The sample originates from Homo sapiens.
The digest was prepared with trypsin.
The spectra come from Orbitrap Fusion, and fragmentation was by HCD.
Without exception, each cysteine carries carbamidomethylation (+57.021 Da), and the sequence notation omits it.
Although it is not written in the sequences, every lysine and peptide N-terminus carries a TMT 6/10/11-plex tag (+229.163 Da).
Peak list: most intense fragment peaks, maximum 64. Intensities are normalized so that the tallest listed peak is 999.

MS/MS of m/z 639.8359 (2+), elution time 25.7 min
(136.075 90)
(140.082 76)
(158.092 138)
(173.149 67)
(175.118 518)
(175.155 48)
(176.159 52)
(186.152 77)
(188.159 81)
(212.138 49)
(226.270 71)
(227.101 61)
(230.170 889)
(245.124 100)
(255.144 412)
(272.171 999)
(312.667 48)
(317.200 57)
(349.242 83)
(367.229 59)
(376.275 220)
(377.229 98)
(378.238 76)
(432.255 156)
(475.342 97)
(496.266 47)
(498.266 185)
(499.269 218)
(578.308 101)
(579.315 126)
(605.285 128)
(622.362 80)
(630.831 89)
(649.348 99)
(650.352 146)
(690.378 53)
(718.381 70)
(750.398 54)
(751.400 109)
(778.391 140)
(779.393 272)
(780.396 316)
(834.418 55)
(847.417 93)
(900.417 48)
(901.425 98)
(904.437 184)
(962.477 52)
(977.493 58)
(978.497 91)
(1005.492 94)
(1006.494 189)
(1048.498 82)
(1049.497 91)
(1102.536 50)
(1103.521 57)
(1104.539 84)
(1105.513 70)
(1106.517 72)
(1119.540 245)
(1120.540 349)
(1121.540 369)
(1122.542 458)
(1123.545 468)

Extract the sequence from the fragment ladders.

At charge 2+, a precursor m/z of 639.8359 gives a neutral mass of 1277.657 Da.

y ladder, read from the C-terminal end, beginning with water plus a proton (19.018):
y1 175.118: +156.100 = R
y 432.255: +257.137 = a gap, perhaps R + T
y 834.418: +402.163 = a gap, not read here
y 962.477: +128.059 = Q
Subtracting the last y ion from MH+: 316.19 = S with the terminal +229.16

b series, N-terminal end first, starting from the mass of a proton (1.007):
b1 317.200: +316.193 = S with the terminal +229.16
b3 605.285: +288.085 = a gap, perhaps C(+57.02) + Q
b4 718.381: +113.096 = L/I
b5 847.417: +129.036 = E
b6 904.437: +57.020 = G
b8 1104.539: +200.102 = a gap, perhaps L/I + S, or T + V
Delta (MH+ - H2O - last b): 156.11 = R

Across the two ladders, b 605.285 to the complement of y 834.418: 160.03 = C(+57.02)

What the steps support is SQCLEG[200.102]R; they leave the rest open. L = Leu or Ile.

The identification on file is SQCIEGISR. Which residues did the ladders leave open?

The gap of 200.102 is IS, calculated 200.116.
Total: 1277.660 Da calculated, 1277.657 Da from the precursor.

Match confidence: 99%
Assignments: {"y1-NH3": 158.09, "y1": 175.12, "whole tag": 230.17, "y2-NH3": 245.12, "b1": 317.20, "y4": 432.26, "b3": 605.29, "p-H2O++": 630.83, "a4": 690.38, "b4": 718.38, "y7": 834.42, "b5": 847.42, "b6": 904.44, "y8": 962.48, "b8": 1104.54}